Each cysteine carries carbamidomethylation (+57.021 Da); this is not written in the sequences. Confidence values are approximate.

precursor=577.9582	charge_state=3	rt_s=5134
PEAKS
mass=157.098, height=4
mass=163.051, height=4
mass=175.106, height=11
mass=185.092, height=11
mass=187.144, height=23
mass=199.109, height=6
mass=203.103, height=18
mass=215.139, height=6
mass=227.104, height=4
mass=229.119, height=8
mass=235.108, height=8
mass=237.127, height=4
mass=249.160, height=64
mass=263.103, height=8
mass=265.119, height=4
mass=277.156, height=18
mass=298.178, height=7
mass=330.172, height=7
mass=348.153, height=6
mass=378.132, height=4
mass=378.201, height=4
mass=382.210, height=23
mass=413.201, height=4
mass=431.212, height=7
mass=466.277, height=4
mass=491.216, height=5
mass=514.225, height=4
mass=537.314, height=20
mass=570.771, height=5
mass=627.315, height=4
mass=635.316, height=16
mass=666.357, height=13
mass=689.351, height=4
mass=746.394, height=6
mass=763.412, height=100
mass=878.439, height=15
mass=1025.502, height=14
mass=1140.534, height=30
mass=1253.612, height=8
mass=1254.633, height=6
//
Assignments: y6 (763.412) | a2 (249.160) | y9 (1140.534) | internal-TI-CO (187.144) | y6(2+) (382.210) | y4 (537.314) | internal-TT (203.103) | b2 (277.156) | y7 (878.439) | y8 (1025.502) | y5 (666.357) | internal-TT-H2O (185.092) | y10 (1253.612) | internal-ID (229.119) | internal-AY (235.108) | internal-DF (263.103) | y7-NH3(2+) (431.212) | internal-TI (215.139) | internal-PE-CO (199.109) | internal-IDFD (491.216) | y9(2+) (570.771) | internal-PE (227.104) | internal-DFD (378.132) | y10(2+) (627.315) | b6-H2O (689.351) | y3 (466.277) | internal-YT (265.119) | b3 (378.201)
Ranking:
#1 LYTTIDFDPEAYRK - confident
Chemical formula: C80H118N18O25
Theoretical neutral mass: 1730.8516 Da
Precursor mass error: +0.7 ppm
Taxon: Bombyx mori
Measured neutral mass: 1730.853 Da

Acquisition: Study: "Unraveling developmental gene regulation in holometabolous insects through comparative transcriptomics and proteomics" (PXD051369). The biological source of the sample is Bombyx mori. Recorded for this sample: material: whole animal; time: egg, freshly laid (white); stage: egg. The digestion used trypsin. Instrument: Orbitrap Exploris 480, HCD.